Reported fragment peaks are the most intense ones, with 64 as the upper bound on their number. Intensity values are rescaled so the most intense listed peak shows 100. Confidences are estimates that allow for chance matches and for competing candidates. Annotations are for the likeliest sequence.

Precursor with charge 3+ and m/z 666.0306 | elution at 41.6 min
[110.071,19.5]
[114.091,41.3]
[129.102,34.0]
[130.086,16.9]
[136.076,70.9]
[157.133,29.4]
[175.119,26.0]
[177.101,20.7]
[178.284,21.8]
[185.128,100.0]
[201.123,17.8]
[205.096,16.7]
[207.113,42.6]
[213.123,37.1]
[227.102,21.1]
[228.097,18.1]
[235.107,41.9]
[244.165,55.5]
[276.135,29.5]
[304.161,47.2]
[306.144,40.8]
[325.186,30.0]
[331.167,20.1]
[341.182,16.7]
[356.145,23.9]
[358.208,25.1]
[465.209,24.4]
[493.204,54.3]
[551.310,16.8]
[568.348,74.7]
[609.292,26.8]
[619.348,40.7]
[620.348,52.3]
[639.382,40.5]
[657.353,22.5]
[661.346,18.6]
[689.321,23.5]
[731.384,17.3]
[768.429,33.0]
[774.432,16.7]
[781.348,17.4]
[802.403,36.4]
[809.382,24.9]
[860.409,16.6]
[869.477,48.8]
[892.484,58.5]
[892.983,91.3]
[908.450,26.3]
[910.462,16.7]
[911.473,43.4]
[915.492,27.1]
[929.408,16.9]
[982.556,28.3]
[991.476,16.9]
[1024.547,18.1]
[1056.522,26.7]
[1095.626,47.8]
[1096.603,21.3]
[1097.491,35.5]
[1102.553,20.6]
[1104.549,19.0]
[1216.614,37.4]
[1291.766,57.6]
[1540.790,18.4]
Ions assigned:
y2 +PK: 244.17
y3 +N: 358.21
y5 +PL: 568.35
y6 +A: 639.38
y7 +E: 768.43
y8 +T: 869.48
y9 +L: 982.56
y10 +L: 1095.63
y1-18: 129.10
y1-17: 130.09
y3-17: 341.18
y5-17: 551.31
int. PLN: 325.19
int. PEE: 356.15
int. PEEH: 493.20
immonium H: 110.07
Candidate: (fo)-VAPEEHPILLTEAPLNPK
Match probability: 40%
Precursor neutral mass: 1995.070 Da

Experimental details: Peptides were generated by digestion with trypsin. Note that the data were acquired on Orbitrap Fusion Lumos with HCD fragmentation.